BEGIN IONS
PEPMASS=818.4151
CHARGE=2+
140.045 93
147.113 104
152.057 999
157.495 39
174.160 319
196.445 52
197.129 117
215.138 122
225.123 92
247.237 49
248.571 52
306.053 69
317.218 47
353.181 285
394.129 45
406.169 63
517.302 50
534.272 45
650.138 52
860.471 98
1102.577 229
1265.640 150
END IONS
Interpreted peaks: 353.18: b3-H2O, 1102.58: y10, 1265.64: y11, 215.14: a2, 147.11: y1, 860.47: y8, 225.12: b2-H2O, 406.17: int. QYN, 517.30: y5, 317.22: y3
ID: ELQYNQTLEEAGIK
ID confidence: strong, 90%
Competing matches: nothing close
Modifications: none | Molecular formula: C71H114N18O26 | Calculated monoisotopic mass: 1634.8152 Da | Bonds covered: 6 of 13 | Protein: Ubiquitin-like domain-containing protein (CELE_F54D10.7, Q9TZ84) | Protein positions: 230-243 | Taxon: Caenorhabditis elegans | Order not fixed by the main ion series: E1-Q3, N5-Q6, T7-E9, E10-A11, G12-I13

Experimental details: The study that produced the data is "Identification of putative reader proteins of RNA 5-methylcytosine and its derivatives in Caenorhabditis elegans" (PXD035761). Sample: Caenorhabditis elegans. The peptides come from proteins digested with trypsin. Instrument: Q Exactive. These are deconvoluted peaks, so an ion of higher charge, the precursor included, can appear at its 1+ m/z.